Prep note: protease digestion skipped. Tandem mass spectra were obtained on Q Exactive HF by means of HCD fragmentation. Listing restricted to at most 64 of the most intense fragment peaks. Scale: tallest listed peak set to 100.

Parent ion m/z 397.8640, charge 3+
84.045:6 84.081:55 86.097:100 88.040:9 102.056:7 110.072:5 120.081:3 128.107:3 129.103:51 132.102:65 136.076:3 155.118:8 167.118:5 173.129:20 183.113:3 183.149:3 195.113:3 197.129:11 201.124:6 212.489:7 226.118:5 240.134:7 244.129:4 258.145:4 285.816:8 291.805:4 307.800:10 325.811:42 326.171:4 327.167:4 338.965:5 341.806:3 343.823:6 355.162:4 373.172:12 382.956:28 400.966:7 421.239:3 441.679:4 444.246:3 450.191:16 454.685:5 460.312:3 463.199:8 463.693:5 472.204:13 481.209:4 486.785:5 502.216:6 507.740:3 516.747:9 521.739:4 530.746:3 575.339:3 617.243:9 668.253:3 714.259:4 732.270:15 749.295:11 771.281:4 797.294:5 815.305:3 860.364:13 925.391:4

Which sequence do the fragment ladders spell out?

The uncharged mass of the precursor at m/z 397.8640 (3+) is 1190.570 Da.

With water plus a proton (19.018) as the starting point, the y ladder from the C-terminus reads:
y1 132.102: +113.084 = L/I
y(n) 460.312: +328.210 = an unread stretch
y(n) 575.339: +115.027 = D
Delta (MH+ - last y): 616.24 = an unread stretch

b ladder from the N-terminus, baseline proton = 1.007:
b2 258.145: +257.138 = a gap that may be E + K, or R + T (this step gives no order)
b3 373.172: +115.027 = D
b4 502.216: +129.044 = E
b5 617.243: +115.027 = D
b6 732.270: +115.027 = D
b7 860.364: +128.094 = K
How far from the last b ion to MH+ minus water? 313.20 = an unread stretch

b 860.364 plus y 132.102 differs from the neutral mass plus two protons by 200.12 = a gap that may be L/I + S, or T + V (this step gives no order)

Partial sequence: {257.138}DEDDK{200.12}L. Read L as L or I.

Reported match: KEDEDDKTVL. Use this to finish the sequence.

The gap of 257.138 is KE, calculated 257.138.
The gap of 200.12 is TV, calculated 200.116.
Its calculated mass is 1190.567 Da, and the precursor gives 1190.570.

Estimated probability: 0.99
Assignments: 84.05 -> imm. E-H2O; 84.08 -> imm. K-NH3; 86.10 -> imm. L/I; 88.04 -> imm. D; 102.06 -> imm. E; 132.10 -> y1; 240.13 -> b2-H2O; 258.15 -> b2; 355.16 -> b3-H2O; 373.17 -> b3; 444.25 -> internal-DKTV; 460.31 -> y4; 472.20 -> b8-H2O^2; 481.21 -> b8^2; 502.22 -> b4; 521.74 -> b9-H2O^2; 530.75 -> b9^2; 575.34 -> y5; 617.24 -> b5; 714.26 -> b6-H2O; 732.27 -> b6; 860.36 -> b7